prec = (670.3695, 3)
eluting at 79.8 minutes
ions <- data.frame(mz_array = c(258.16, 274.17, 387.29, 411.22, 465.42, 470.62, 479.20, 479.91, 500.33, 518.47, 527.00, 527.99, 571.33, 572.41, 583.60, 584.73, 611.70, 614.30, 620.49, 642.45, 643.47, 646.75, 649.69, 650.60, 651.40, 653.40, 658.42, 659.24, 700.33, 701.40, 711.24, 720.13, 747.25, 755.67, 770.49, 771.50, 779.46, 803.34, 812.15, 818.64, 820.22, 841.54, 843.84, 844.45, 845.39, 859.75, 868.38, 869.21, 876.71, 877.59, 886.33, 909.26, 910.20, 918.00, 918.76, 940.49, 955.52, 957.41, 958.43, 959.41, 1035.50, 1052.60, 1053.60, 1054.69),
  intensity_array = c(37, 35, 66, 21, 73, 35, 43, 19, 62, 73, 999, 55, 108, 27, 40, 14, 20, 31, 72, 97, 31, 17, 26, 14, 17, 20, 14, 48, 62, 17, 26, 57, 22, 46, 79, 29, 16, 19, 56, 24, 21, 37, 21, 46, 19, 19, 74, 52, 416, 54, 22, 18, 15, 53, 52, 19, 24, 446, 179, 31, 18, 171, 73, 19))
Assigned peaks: 258.16 b2; 274.17 y2; 387.29 y3; 479.20 b9(2+); 527.00 y10(2+); 571.33 y5; 572.41 y5+i; 583.60 y11(2+); 620.49 b12(2+); 642.45 y6; 643.47 y6+i; 770.49 y7; 771.50 y7+i; 841.54 y8; 844.45 b8; 845.39 b8+i; 876.71 y17(2+); 918.00 b18(2+); 955.52 y9; 957.41 b9; 958.43 b9+i; 1052.60 y10; 1053.60 y10+i
Top hit: AWGGKTENIPNAQAALLVR (0.99)
PTMs: none | Calculated mass: 2008.0854 Da | Precursor mass error: +0.6 ppm | Share of listed intensity explained: 70% | Bonds covered: 11 of 18 | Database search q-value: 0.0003 | Order not shown by the fragments: A1-W2, G3-N8, A15-L16

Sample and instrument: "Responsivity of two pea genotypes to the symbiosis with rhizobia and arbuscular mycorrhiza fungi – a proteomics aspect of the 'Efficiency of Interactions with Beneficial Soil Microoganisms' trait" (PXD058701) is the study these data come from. Sample from Lathyrus oleraceus. Experimental condition: strain: k-3358 (low responsive); material: root; treatment: non-inoculated control; time: 4 weeks growth; medium: non-sterile soil. Proteins were subjected to digestion with trypsin. MS instrument: LTQ Orbitrap | fragmentation: CID. Fragment m/z values are accurate only to about 0.5.